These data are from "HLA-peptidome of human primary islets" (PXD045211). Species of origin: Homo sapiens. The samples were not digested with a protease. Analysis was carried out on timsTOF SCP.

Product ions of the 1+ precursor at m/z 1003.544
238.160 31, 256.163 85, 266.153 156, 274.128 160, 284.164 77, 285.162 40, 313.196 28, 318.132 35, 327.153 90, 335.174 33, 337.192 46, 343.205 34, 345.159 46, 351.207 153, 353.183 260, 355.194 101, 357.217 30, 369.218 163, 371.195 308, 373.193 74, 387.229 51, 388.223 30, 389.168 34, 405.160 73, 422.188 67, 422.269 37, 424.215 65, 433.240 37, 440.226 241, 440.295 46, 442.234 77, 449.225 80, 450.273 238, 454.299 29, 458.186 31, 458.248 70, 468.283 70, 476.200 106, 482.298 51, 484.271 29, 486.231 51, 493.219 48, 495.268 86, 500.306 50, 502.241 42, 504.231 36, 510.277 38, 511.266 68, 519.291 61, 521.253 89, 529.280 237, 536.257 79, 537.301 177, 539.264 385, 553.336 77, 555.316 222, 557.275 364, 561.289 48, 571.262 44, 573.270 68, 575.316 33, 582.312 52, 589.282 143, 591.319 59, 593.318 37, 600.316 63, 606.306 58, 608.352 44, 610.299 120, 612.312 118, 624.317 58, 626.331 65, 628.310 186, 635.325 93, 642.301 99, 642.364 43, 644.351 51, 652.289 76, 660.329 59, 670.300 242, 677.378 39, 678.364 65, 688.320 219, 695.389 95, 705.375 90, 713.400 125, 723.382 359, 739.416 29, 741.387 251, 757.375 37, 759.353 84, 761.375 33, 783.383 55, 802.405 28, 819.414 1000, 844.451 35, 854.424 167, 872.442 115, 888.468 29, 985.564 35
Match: ALPSVSWML (0.99)
Mods: none
Chemical formula: C47H74N10O12S
Matched intensity: 46%
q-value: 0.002
Order not fixed by the main ion series: A1-L2, P3-S4
Ion assignments:
266.15: internal PSV-H2O
284.16: internal PSV
351.21: b4-H2O
369.22: b4
371.20: internal PSVS
373.19: internal VSW
405.16: internal SWM
440.30: a5
449.23: y3
450.27: b5-H2O
468.28: b5
504.23: internal VSWM
536.26: y4
537.30: b6-H2O
555.32: b6
557.28: internal PSVSW
635.33: y5
688.32: internal PSVSWM
713.40: a7
723.38: b7-H2O
741.39: b7
819.41: y7
844.45: a8
854.42: b8-H2O
872.44: b8